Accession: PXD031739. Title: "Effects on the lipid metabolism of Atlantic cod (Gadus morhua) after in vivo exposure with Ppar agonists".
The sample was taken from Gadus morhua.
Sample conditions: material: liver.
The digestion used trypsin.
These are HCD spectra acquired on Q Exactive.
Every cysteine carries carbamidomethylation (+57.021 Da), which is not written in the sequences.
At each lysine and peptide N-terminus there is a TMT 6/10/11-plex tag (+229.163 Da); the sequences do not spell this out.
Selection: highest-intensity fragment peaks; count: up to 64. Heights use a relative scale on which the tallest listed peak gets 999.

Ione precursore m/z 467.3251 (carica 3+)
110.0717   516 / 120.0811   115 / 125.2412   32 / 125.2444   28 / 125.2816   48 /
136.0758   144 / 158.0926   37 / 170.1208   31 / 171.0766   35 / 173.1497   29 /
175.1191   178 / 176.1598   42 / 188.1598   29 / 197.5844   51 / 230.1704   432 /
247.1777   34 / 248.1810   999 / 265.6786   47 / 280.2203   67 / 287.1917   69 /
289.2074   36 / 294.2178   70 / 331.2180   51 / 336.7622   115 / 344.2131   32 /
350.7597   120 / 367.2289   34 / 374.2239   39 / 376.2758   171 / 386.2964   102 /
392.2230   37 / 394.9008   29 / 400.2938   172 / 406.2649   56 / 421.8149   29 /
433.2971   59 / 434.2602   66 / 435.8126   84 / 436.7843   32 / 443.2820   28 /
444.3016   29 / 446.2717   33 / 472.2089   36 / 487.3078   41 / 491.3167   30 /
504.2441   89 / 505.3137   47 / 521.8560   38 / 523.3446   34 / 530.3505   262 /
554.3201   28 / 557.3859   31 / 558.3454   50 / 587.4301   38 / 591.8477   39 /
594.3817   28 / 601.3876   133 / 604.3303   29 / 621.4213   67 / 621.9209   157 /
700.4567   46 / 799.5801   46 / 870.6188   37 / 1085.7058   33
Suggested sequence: KIVAPGK
Assignment confidence: confident
Chemical formula: C57[13C]12H121N12[15N]3O14
Theoretical neutral mass: 1398.9531 Da
Mass error: +0.3 ppm
Share of listed intensity explained: 30%
Protein: Fructose-bisphosphate aldolase (A0A8C5F6L1)
Location: 22-28
Species: Gadus morhua
Observed mass: 1398.953 Da
Order not fixed by the main ion series: none
Marked peaks:
| m/z | ion |
|---|---|
| 376.2758 | y1 |
| 433.2971 | y2 |
| 530.3505 | y3 |
| 265.6786 | y3(2+) |
| 601.3876 | y4 |
| 700.4567 | y5 |
| 587.4301 | b1 |
| 294.2178 | b1(2+) |
| 350.7597 | b2(2+) |
| 799.5801 | b3 |
| 400.2938 | b3(2+) |
| 870.6188 | b4 |
| 435.8126 | b4(2+) |
| 230.1704 | intact tag |